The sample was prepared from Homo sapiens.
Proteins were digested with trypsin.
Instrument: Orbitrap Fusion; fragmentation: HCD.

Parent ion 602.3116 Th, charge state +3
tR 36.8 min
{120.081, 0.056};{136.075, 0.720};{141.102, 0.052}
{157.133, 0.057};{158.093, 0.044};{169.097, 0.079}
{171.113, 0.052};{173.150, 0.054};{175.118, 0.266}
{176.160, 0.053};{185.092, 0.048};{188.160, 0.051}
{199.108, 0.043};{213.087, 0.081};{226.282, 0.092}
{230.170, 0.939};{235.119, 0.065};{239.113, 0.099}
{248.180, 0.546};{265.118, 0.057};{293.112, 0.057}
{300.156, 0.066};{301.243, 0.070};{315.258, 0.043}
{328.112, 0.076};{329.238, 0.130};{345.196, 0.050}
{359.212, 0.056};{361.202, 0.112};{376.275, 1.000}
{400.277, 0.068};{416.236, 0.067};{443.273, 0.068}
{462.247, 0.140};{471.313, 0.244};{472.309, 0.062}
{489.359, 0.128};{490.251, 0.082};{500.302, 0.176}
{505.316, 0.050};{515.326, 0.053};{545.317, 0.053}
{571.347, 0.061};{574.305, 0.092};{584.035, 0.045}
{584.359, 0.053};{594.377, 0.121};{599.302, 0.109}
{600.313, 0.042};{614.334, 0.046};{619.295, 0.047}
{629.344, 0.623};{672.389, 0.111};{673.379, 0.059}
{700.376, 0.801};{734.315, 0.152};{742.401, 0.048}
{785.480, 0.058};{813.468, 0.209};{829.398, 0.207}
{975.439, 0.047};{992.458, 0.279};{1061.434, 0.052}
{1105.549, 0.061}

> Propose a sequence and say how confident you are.
[TMT6plex]-VNGEAIYETHTWR
Estimated probability: 99%

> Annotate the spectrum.
175.12 (y1 +R), 361.20 (y2 +W), 462.25 (y3 +T), 599.30 (y4 +H), 300.16 (y4²⁺), 829.40 (y6 +ET), 992.46 (y7 +Y), 1105.55 (y8 +I), 329.24 (b1 +[TMT6plex]-V), 443.27 (b2 +N), 500.30 (b3 +G), 629.34 (b4 +E), 700.38 (b5 +A), 813.47 (b6 +I), 158.09 (y1-NH3), 975.44 (y7-NH3), 301.24 (a1), 472.31 (a3), 672.39 (a5), 239.11 (int TH), 265.12 (int YE-CO), 293.11 (int YE), 136.08 (imm. Y), 230.17 (tag ion)

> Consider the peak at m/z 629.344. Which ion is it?
That peak, m/z 629.344, is b4: the first 4 residues (VNGE), charge 1+.

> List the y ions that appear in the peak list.
y1, y2, y3, y4, y6, y7 and y8.

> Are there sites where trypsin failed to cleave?
No missed cleavages.

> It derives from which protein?
Plasma alpha-L-fucosidase (FUCA2, Q9BTY2), residues 362 to 374.